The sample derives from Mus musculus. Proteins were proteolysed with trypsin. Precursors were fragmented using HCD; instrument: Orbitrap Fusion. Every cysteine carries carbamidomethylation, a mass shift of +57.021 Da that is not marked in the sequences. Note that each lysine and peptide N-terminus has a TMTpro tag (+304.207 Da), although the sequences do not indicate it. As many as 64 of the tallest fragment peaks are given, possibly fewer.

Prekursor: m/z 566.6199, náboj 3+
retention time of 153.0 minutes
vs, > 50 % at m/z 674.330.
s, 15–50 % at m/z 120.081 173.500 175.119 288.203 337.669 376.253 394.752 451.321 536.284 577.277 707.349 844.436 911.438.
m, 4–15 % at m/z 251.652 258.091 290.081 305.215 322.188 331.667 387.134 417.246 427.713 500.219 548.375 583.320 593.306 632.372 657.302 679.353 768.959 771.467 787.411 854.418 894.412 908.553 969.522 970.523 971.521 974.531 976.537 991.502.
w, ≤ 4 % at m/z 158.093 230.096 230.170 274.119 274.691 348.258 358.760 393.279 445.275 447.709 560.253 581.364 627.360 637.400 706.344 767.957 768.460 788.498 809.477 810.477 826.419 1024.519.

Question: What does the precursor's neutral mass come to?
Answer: Neutral mass = 3 × (m/z − 1.00728) = 1696.838 Da.

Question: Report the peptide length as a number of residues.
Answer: Peptide length = 12 residues.

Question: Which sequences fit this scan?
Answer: ACGNFGIPCELR [99%]

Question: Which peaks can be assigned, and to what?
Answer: y1 at 175.119; y2 at 288.203; y3 at 417.246; y4 at 577.277; y5 at 674.330; y5^2+ at 337.669; y6 at 787.411; y7 at 844.436; y8 at 991.502; b1 at 376.253; b2 at 536.284; b3 at 593.306; b4 at 707.349; b5 at 854.418; b6 at 911.438; b7 at 1024.519; y1-17 at 158.093; y4-17 at 560.253; y5-17 at 657.302; y7-18 at 826.419; b6-17 at 894.412; a1 at 348.258; a4 at 679.353; PC-28 internal at 230.096; PC internal at 258.091; CE internal at 290.081; PCE internal at 387.134; IPCE internal at 500.219; Imm-F at 120.081; intact tag at 305.215

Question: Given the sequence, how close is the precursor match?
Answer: The theoretical value, m/z 566.6189, yields a relative error of +1.7 ppm.

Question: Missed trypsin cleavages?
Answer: It has none.

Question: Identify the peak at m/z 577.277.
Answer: m/z 577.277 = y4; the last 4 residues (CELR), charge 1+.